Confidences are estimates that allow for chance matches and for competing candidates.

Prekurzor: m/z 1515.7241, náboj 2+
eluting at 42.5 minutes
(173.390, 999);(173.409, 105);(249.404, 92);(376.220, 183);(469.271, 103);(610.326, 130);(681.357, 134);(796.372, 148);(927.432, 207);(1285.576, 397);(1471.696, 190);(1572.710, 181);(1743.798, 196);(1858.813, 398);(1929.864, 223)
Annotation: y4 (376.220), y6 (610.326), y7 (681.357), y8 (796.372), y9 (927.432), y12 (1285.576), y14 (1471.696), y15 (1572.710), y17 (1743.798), y18 (1858.813), y19 (1929.864), b5 (469.271)
First choice: GLALNLN[+0.9840]LQYAN[+0.9840]GNTSVTQEMDAYASAAK
Match confidence: 0.35
Lower-ranked matches: GLALNLNLQ[+0.9840]YAN[+0.9840]GNTSVTQEMDAYASAAK [0.35]; GLALN[+0.9840]LNLQYAN[+0.9840]GNTSVTQEMDAYASAAK [0.05]
Localization is not certain.

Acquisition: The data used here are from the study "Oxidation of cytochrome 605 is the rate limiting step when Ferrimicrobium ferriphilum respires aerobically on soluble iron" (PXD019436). Taxon: Ferrimicrobium acidiphilum DSM 19497. Conditions of this sample: run type: fraction series; strain: DSM 19497; material: cells; fraction: basic reverse phase fraction 10. The protease here was trypsin. Which instrument and fragmentation? Orbitrap Fusion and HCD.